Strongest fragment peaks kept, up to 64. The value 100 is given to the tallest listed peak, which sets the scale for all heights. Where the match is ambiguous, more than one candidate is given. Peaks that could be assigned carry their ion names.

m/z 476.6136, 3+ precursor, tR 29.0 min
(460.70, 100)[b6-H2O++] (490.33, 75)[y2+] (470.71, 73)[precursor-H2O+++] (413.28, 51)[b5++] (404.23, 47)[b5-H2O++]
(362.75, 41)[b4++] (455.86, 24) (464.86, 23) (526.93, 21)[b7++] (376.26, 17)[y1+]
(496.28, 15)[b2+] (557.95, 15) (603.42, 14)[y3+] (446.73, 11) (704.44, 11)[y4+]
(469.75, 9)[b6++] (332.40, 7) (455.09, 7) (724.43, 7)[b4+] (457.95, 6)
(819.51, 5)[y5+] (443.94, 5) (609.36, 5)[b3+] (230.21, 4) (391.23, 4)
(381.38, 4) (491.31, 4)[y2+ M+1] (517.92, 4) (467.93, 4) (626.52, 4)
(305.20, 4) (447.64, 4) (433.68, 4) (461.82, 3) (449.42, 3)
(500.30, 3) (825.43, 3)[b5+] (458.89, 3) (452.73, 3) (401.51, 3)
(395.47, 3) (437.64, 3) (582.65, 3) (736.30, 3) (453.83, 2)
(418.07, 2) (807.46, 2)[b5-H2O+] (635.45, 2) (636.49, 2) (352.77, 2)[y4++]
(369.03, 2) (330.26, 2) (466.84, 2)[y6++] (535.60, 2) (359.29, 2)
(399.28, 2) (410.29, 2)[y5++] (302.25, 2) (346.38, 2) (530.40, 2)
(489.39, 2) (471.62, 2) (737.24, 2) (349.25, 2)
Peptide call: (+229.16)-EHLDTLNK(+229.16)
Assignment confidence: high, 99%
Other contenders: -
Modified residues: a TMT 6/10/11-plex tag on the N-terminus and a TMT 6/10/11-plex tag on K8
Monoisotopic mass: 1426.8186 Da
Mass error: +0.3 ppm
Intensity explained: 72%
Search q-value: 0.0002
Source protein: Structural maintenance of chromosomes protein 6 (SMC6, Q96SB8)
Residues: 824-831
Organism: Homo sapiens
Order not fixed by the main ion series: E1-H2

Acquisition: Derived from Homo sapiens. The sample: run type: fraction series; strain: Jurkat; material: cells; health: T-cell acute lymphoblastic leukemia cell line; time: 4 hours; tmt channels: vehicle (DMSO) x3, ALV1 1 µM, ALV2 1 µM; fraction: 9. Protease: trypsin. Recorded with CID fragmentation (instrument: Orbitrap Fusion Lumos). Low-resolution MS/MS; allow 0.5 m/z on fragment masses.